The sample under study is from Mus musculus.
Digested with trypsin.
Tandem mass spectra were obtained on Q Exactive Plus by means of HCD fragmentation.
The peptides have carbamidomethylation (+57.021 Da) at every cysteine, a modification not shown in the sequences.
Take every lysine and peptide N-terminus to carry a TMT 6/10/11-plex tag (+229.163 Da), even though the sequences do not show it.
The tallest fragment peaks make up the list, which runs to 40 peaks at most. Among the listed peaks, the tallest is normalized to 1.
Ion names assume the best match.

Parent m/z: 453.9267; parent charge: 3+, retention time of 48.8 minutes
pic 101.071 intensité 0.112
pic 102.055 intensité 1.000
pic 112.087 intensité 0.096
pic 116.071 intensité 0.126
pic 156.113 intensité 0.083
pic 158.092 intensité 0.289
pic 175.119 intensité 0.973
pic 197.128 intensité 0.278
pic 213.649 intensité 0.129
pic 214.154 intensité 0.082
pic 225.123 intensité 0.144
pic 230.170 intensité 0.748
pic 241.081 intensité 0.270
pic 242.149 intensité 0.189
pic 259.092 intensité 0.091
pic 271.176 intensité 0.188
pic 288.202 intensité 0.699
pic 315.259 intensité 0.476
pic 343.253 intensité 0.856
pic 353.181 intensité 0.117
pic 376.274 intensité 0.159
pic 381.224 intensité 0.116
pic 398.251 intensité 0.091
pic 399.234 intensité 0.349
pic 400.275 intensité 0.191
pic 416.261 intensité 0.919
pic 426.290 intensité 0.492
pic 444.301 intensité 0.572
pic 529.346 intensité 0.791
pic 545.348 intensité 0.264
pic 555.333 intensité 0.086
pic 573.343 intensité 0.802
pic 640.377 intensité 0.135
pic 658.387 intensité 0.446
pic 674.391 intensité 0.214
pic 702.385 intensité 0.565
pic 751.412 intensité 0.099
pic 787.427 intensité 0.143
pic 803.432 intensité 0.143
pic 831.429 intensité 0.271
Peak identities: 101.071 (immonium Q), 102.055 (immonium E), 112.087 (immonium R-NH3), 158.092 (y(1)-NH3), 175.119 (y(1)), 214.154 (internal LQ-CO), 230.170 (tag ion), 241.081 (internal EE-H2O), 242.149 (internal LQ), 259.092 (internal EE), 271.176 (y(2)-NH3), 288.202 (y(2)), 315.259 (a(1)), 343.253 (b(1)), 398.251 (y(3)-H2O), 399.234 (y(3)-NH3), 416.261 (y(3)), 426.290 (b(2)-H2O), 444.301 (b(2)), 529.346 (y(4)), 545.348 (a(3)), 555.333 (b(3)-H2O), 573.343 (b(3)), 640.377 (y(5)-H2O), 658.387 (y(5)), 674.391 (a(4)), 702.385 (b(4)), 787.427 (y(6)), 803.432 (a(5)), 831.429 (b(5))
Peptide: ITEEELQLR - 99%
Modifications: only the fixed ones; Elemental formula: C56[13C]4H103N14[15N]O20; Mass error: -1.9 ppm; Bonds covered: 8 of 8; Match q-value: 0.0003; Observed mass: 1358.758 Da; Stretches of unproven order: none